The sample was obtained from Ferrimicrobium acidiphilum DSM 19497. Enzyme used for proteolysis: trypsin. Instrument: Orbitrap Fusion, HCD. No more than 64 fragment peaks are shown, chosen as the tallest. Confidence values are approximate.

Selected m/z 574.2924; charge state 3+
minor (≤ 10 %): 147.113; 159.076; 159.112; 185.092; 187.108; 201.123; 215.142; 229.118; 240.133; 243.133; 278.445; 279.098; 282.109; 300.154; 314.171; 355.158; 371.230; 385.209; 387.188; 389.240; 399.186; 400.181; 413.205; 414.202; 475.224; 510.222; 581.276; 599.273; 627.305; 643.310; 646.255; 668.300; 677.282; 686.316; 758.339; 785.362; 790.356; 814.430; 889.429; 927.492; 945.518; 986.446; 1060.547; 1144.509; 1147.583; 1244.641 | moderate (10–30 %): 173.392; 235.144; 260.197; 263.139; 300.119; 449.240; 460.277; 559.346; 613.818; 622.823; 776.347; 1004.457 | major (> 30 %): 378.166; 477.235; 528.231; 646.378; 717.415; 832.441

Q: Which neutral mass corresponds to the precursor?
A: 1719.855 Da, which is the difference m/z − 1.00728 multiplied by 3.

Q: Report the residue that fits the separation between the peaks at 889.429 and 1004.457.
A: The gap comes to 115.028. The residue that fits is aspartate (D), residue mass 115.027.

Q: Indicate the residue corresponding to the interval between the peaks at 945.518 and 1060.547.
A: It works out to 115.029, which fits aspartate (D) (residue mass 115.027).

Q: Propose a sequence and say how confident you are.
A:
1. VYDVPSDIDASVAELK - 0.99

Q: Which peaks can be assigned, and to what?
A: 147.11 is y1, 260.20 is y2, 389.24 is y3, 460.28 is y4, 559.35 is y5, 646.38 is y6, 717.42 is y7, 832.44 is y8, 945.52 is y9, 1060.55 is y10, 1147.58 is y11, 1244.64 is y12, 622.82 is y12^2+, 263.14 is b2, 378.17 is b3, 477.24 is b4, 776.35 is b7, 889.43 is b8, 1004.46 is b9, 371.23 is y3-H2O, 814.43 is y8-H2O, 613.82 is y12-H2O^2+, 643.31 is b6-H2O, 758.34 is b7-H2O, 986.45 is b9-H2O, 1144.51 is b11-H2O, 235.14 is a2, 449.24 is a4, 159.08 is internal-AS, 159.11 is internal-SV-CO, 185.09 is internal-PS, 187.11 is internal-SV, 201.12 is internal-DI-CO, 229.12 is internal-DI, 243.13 is internal-EL, 279.10 is internal-YD, 282.11 is internal-PSD-H2O, 300.12 is internal-PSD, 300.15 is internal-IDA, 314.17 is internal-AEL, 387.19 is internal-IDAS, 399.19 is internal-DVPS, 413.21 is internal-PSDI, 528.23 is internal-PSDID

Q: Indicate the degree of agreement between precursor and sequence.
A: Against the calculated m/z of 574.2928, the error is -0.8 ppm.

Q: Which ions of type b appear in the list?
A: b2, b3, b4, b7, b8 and b9.

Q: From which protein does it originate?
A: Adenosylhomocysteinase (ahcY, A0A0D8FXT6), residues 383 to 398.